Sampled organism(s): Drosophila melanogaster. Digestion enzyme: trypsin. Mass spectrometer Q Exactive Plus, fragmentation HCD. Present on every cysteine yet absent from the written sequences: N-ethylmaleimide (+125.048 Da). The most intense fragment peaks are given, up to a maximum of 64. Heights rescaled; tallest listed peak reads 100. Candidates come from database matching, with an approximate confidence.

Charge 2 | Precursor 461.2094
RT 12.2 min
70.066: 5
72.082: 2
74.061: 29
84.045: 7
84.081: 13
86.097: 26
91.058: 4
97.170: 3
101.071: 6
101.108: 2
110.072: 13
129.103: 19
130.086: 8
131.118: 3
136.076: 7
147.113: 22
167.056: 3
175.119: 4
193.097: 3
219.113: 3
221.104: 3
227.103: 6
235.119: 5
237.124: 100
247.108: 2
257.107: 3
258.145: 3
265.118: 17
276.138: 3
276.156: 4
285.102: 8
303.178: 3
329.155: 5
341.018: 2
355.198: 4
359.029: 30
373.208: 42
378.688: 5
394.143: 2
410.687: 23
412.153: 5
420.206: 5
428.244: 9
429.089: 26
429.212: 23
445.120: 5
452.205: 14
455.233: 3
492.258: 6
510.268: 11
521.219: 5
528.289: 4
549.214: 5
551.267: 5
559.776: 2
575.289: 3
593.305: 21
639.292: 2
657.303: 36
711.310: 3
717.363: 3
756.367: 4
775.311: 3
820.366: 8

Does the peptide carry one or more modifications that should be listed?
Yes, the peptide is modified: oxidation on M3.

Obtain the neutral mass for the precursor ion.
Multiplying (m/z − 1.00728) by 2 gives a neutral mass of 920.404 Da.

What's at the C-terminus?
Lysine [K].

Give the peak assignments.
- imm P, 70.07
- a1, 74.06
- imm E-H2O, 84.05
- imm K-NH3, 84.08
- imm K, 101.11
- imm H, 110.07
- y1-H2O, 129.10
- y1-NH3, 130.09
- imm Y, 136.08
- y1, 147.11
- int PE, 227.10
- int HP, 235.12
- a2, 237.12
- b2-H2O, 247.11
- int M(+15.99)H-CO, 257.11
- y2-H2O, 258.15
- b2, 265.12
- y2, 276.16
- int M(+15.99)H, 285.10
- y5²⁺, 329.16
- y3-H2O, 355.20
- y3, 373.21
- y6-CH4SO²⁺, 378.69
- b3-H2O, 394.14
- y6²⁺, 410.69
- b3, 412.15
- parent-CH4SO²⁺, 429.21
- parent-H2O²⁺, 452.21
- y4-H2O, 492.26
- y4, 510.27
- a4, 521.22
- b4, 549.21
- y5-CH4SO, 593.31
- y5-H2O, 639.29
- y5, 657.30
- b6-CH4SO, 711.31
- y6-CH4SO, 756.37
- b6, 775.31
- y6, 820.37

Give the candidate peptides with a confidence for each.
  TYM(+15.99)HPEK 0.99

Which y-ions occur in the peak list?
y1, y2, y3, y4, y5 and y6.

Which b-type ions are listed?
b2, b3, b4 and b6.